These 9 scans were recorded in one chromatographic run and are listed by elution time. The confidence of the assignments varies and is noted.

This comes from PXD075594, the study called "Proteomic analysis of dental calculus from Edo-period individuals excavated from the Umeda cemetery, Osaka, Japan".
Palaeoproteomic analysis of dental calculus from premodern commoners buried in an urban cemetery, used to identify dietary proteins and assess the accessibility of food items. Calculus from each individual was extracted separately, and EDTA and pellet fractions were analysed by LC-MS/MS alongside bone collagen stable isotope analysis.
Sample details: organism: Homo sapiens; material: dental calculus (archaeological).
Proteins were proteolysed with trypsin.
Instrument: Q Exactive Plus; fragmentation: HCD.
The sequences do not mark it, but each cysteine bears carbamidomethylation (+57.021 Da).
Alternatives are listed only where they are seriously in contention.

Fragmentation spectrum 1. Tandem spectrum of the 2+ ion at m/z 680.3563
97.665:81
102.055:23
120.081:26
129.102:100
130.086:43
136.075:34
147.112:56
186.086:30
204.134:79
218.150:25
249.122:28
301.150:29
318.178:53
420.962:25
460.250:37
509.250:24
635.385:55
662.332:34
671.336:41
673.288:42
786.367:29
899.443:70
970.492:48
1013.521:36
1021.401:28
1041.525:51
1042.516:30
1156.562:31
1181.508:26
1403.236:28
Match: GQERSDLLAANGK selected as M+1, confident
Identified fragments: imm(E) (102.055) | y(1)-H2O (129.102) | y(1)-NH3 (130.086) | y(1) (147.112) | b(2) (186.086) | y(2) (204.134) | y(3)-NH3 (301.150) | y(3) (318.178) | y(5) (460.250) | precursor-NH3++ (671.336) | b(6) (673.288) | b(7) (786.367) | b(8) (899.443) | b(9) (970.492) | b(10) (1041.525)

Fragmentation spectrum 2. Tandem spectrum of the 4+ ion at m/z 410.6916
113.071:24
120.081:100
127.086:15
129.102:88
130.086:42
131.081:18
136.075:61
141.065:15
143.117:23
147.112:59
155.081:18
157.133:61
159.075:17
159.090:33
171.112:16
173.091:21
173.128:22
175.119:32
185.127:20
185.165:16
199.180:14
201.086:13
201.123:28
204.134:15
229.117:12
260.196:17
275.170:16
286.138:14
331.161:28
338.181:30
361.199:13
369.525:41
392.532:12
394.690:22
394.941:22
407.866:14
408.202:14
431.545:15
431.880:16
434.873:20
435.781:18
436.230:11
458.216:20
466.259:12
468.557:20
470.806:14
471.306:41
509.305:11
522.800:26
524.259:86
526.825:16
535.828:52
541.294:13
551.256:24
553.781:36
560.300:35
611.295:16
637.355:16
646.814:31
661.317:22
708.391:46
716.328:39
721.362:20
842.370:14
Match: M(+15.99)AEAN(+0.98)RAFAHYRW, confident
Identified fragments: imm(F) (120.081) | imm(Y) (136.075) | b(2)-CH4SO (155.081) | imm(W) (159.090) | y(4)++ (331.161) | y(2) (361.199) | y(8)+++ (369.525) | precursor-CH4SO++++ (394.690) | precursor-CH4SO++++ isotope (394.941) | y(9)+++ (407.866) | y(9)+++ isotope (408.202) | y(10)+++ (431.545) | y(10)+++ isotope (431.880) | y(3) (524.259) | y(8)++ (553.781) | y(9)++ (611.295) | y(10)++ (646.814) | y(4) (661.317)

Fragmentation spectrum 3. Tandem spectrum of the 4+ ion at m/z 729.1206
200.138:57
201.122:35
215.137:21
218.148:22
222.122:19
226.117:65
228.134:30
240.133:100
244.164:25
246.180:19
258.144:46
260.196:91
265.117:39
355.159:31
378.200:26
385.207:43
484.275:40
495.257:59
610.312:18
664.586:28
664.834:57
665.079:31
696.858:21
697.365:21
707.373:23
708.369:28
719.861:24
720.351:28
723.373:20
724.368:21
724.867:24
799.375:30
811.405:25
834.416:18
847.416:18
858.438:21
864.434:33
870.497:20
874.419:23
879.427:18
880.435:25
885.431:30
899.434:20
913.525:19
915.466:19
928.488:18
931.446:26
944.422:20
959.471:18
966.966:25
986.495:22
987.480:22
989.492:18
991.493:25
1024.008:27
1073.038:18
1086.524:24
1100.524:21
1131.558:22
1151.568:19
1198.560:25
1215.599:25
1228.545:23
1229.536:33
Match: EKPQEGVVIAAGPGRFDGDDRVPM(+15.99)DIK selected as M+1, likely or EKPQEGVVIAAGPGRFDGDDRVP(+15.99)MDIK selected as M+1, unlikely
The doubt is over which residue is modified.
Identified fragments (best match): int. AGP (226.117) | b(2)-H2O (240.133) | b(2) (258.144) | y(2) (260.196) | int. PQE (355.159) | int. EGVV (385.207) | y(8)++ (495.257) | y(25)++++ (664.586) | y(25)++++ isotope (664.834) | y(25)++++ 2nd isotope (665.079) | precursor-H2O++++ (724.368) | y(26)+++ (928.488) | y(17)++ (931.446) | y(18)++ (966.966) | y(8) (989.492) | y(20)++ (1073.038) | y(9)-H2O (1086.524) | y(23)++ (1215.599)

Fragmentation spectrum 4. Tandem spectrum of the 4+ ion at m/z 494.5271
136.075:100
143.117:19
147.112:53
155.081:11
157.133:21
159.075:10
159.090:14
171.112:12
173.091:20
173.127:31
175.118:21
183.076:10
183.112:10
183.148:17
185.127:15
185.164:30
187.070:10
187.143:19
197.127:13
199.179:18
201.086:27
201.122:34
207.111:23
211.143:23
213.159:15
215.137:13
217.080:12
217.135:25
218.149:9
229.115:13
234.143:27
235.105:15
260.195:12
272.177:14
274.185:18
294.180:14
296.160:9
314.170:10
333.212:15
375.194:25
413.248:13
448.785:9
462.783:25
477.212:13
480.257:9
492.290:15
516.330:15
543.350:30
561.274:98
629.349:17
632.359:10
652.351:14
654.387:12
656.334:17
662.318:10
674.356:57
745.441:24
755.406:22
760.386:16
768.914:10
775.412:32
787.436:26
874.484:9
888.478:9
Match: KAAD(+14.02)GRVLVYTDEPLVSK, unlikely or KAADGR(+14.02)VLVYTDEPLVSK, unlikely
The doubt is over which residue is modified.
Identified fragments (best match): imm(Y) (136.075) | y(1) (147.112) | b(2)-NH3 (183.112) | y(4)-NH3++ (215.137) | y(2) (234.143) | y(5)++ (272.177) | y(3) (333.212) | b(8)++ (413.248) | b(9)++ (462.783) | y(5) (543.350) | b(12)++ (652.351) | y(6)-H2O (654.387)

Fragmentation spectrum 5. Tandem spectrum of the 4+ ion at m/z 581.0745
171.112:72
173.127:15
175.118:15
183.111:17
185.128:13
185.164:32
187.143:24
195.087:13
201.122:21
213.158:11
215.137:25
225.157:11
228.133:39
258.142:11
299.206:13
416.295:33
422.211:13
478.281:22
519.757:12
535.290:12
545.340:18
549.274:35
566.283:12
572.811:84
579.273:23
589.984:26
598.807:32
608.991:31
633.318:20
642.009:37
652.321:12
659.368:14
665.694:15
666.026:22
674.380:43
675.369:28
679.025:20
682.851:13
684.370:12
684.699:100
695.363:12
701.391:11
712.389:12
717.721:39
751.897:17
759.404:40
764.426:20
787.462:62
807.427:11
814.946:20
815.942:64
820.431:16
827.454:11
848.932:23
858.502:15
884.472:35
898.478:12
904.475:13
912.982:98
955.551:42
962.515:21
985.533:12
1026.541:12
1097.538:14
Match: GLVGAVGHIERYNPALQ(+0.98)ELRK, confident
Identified fragments: b(2) (171.112) | int. AL (185.128) | int. LV-CO (185.164) | int. GH (195.087) | int. LV (213.158) | int. VGA (228.133) | y(3) (416.295) | y(8)++ (478.281) | y(4) (545.340) | y(14)+++ (589.984) | y(15)+++ (608.991) | y(16)+++ (642.009) | y(17)+++ (665.694) | y(17)+++ isotope (666.026) | y(5) (674.380) | y(18)+++ (684.699) | y(19)+++ (717.721) | y(12)++ (759.404) | y(6) (787.462) | y(13)-NH3++ (807.427) | y(13)++ (815.942) | y(7) (858.502) | y(14)++ (884.472) | y(15)-NH3++ (904.475) | y(15)++ (912.982) | y(8) (955.551) | y(16)++ (962.515) | y(18)++ (1026.541)

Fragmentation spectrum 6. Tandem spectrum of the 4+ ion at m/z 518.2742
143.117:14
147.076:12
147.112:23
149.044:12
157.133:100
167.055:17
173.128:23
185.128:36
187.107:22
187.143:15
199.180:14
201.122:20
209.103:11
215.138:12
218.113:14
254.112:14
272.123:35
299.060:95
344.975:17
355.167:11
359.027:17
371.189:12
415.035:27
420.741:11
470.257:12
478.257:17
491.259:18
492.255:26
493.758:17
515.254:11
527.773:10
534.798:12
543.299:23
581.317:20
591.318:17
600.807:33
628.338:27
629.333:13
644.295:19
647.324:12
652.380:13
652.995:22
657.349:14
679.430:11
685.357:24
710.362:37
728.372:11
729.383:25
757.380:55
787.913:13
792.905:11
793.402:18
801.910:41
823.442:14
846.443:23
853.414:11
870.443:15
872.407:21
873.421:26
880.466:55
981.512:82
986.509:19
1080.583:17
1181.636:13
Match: LTREQQ(+0.98)LDVLNRTFHAGA, likely or LTREQ(+0.98)QLDVLNRTFHAGA, unlikely or LTR(+0.98)EQQLDVLNRTFHAGA, unlikely
The doubt is over which residue is modified.
Identified fragments (best match): y(2) (147.076) | a(2) (187.143) | b(2) (215.138) | y(3) (218.113) | y(4) (355.167) | y(7)-H2O++ (371.189) | y(9)++ (493.758) | int. TREQ (515.254) | y(10)++ (543.299) | y(11)++ (600.807) | b(5) (628.338) | y(17)+++ (652.995) | y(12)++ (657.349) | a(6) (729.383) | b(6) (757.380) | y(8) (873.421) | y(9) (986.509)

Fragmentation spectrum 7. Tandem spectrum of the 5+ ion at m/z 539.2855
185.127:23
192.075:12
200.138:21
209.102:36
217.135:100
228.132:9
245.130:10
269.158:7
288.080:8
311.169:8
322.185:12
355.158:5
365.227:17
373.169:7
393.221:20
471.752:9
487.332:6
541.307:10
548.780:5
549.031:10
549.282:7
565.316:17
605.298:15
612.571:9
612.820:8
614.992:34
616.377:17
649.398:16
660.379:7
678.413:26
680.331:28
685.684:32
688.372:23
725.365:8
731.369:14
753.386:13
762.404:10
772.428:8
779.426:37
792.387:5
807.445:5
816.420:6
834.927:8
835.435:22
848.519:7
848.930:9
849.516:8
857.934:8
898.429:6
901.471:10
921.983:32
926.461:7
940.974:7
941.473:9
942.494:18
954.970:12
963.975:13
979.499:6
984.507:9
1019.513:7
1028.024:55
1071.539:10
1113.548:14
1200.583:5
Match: MIALAHPDYRPLLEEYYERALK selected as M+1, confident
Identified fragments: int. IA (185.127) | int. AH (209.102) | a(2) (217.135) | b(2) (245.130) | int. LAH (322.185) | int. ALAH (393.221) | y(7)++ (471.752) | y(4) (487.332) | y(14)+++ (614.992) | y(5) (616.377) | y(16)+++ (685.684) | y(17)+++ (731.369) | y(12)++ (762.404) | y(20)+++ (816.420) | y(14)++ (921.983) | y(7) (942.494) | y(15)++ (979.499) | y(16)-NH3++ (1019.513) | y(16)++ (1028.024) | y(8) (1071.539) | y(9) (1200.583)

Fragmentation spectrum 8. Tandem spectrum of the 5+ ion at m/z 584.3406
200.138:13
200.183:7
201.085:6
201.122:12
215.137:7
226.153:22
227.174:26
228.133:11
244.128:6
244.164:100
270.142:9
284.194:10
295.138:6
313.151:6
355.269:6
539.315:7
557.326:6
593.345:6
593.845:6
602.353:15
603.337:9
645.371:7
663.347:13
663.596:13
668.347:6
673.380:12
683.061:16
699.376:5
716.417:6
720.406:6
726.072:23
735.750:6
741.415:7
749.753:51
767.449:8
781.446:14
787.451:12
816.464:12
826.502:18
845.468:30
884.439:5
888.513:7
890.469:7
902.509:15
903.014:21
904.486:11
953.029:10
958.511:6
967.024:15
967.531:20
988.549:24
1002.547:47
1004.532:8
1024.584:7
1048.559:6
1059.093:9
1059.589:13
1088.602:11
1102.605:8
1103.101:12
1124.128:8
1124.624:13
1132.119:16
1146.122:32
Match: LLGVSSIAELEPRHITQLTRYVPVPK selected as M+1, probable
Identified fragments: int. AE (201.085) | int. SI (201.122) | int. IT (215.137) | y(2)-H2O (226.153) | b(2) (227.174) | int. GVS (244.128) | y(2) (244.164) | b(3) (284.194) | b(15)+++ (539.315) | b(6) (557.326) | y(15)+++ (602.353) | y(16)+++ (645.371) | y(17)+++ (683.061) | y(18)+++ (726.072) | y(19)+++ (749.753) | y(13)-H2O++ (767.449) | y(20)+++ (787.451) | y(21)+++ (816.464) | y(22)+++ (845.468) | y(15)++ (903.014) | y(16)++ (967.531) | y(18)++ (1088.602) | y(19)++ (1124.128) | y(19)++ isotope (1124.624)

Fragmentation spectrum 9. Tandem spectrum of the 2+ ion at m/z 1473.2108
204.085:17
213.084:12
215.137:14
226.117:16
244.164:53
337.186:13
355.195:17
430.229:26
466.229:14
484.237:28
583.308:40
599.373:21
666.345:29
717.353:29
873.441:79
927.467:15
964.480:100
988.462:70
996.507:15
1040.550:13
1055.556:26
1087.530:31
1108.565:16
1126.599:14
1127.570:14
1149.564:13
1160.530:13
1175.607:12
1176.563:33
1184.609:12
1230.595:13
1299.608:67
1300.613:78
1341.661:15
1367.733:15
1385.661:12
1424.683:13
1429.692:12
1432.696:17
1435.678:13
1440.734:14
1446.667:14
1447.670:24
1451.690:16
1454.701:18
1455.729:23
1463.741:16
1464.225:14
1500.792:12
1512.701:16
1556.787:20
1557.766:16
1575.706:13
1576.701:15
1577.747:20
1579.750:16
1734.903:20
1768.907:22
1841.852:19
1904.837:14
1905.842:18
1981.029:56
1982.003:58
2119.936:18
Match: ELPVGTEVTLSEIEM(+15.99)PN(+0.98)VDGVTWGEPK selected as M+2, likely
Identified fragments: a(2) (215.137) | y(2) (244.164) | y(3)-H2O (355.195) | y(4) (430.229) | int. PVGTE (484.237) | int. PVGTEV (583.308) | y(6) (717.353) | y(8) (873.441) | y(9) (988.462) | y(10) (1087.530) | b(11) (1126.599) | y(12) (1299.608) | y(12) isotope (1300.613) | y(13) (1446.667) | y(13) isotope (1447.670) | y(14) (1575.706) | y(14) isotope (1576.701) | y(17) (1904.837) | y(17) isotope (1905.842)